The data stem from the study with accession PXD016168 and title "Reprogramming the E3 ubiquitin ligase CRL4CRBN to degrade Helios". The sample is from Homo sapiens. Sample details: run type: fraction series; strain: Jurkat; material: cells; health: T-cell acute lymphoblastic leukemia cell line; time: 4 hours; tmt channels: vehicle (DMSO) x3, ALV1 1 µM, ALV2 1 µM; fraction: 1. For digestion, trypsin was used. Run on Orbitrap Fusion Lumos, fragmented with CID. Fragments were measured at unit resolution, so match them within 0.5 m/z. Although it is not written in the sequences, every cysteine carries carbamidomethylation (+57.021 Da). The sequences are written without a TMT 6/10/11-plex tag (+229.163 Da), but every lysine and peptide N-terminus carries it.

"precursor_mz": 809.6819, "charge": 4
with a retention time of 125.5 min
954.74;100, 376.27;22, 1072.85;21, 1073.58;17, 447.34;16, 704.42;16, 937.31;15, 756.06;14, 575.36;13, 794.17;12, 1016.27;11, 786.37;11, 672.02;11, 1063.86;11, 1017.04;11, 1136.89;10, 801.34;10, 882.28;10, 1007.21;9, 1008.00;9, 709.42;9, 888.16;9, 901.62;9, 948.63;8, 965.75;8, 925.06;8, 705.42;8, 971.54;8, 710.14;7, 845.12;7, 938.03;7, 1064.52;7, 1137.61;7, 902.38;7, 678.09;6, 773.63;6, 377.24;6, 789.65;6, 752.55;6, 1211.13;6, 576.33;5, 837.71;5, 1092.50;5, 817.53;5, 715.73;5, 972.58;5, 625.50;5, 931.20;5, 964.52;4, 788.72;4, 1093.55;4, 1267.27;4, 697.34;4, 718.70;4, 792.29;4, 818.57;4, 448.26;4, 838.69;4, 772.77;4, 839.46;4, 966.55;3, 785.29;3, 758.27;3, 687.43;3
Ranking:
1) VKDQEEELDEQAGTIQM(ox)LEQAK: 99%
Modifications: oxidation on M17; Theoretical neutral mass: 3234.6898 Da; Precursor error: +2.7 ppm; Explained intensity: 33%; Backbone bonds with an ion: 9 of 21; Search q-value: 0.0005; Precursor neutral mass: 3234.698 Da; Order not fixed by the main ion series: V1-A12, T14-I15
Interpreted peaks:
376.27: y1
377.24: y1 M+1
447.34: y2
448.26: y2 M+1
575.36: y3
576.33: y3 M+1
687.43: y4-NH3
704.42: y4
705.42: y4 M+1
817.53: y5
901.62: b11²⁺ or a4
937.31: b12²⁺
964.52: y6
965.75: b13²⁺
1007.21: b14-H2O²⁺
1016.27: b14²⁺ or y16-H2O²⁺
1072.85: b15²⁺
1092.50: y7
1093.55: y7 M+1
1136.89: b16²⁺